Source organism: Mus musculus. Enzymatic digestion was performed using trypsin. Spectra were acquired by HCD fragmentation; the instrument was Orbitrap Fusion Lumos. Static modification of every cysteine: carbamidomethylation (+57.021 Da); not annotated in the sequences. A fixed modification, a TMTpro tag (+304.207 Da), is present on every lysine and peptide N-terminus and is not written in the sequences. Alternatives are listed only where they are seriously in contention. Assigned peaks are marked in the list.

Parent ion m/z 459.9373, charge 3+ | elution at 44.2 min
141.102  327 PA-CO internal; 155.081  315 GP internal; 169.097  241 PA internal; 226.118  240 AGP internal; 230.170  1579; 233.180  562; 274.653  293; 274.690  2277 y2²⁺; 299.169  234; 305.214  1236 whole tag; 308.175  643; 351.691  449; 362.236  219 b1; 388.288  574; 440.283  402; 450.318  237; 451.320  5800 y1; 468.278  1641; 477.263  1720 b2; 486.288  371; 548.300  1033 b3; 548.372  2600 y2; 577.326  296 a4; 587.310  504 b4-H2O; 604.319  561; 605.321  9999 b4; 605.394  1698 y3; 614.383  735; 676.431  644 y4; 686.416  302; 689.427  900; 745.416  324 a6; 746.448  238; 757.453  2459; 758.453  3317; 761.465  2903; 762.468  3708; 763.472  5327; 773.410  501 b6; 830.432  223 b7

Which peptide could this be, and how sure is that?
GDAGPAGPK, confident

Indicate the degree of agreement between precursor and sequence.
The computed m/z is 459.9376; the error is therefore -0.6 ppm.

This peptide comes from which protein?
Collagen alpha-1(I) chain (Col1a1, P11087), residues 267 to 275.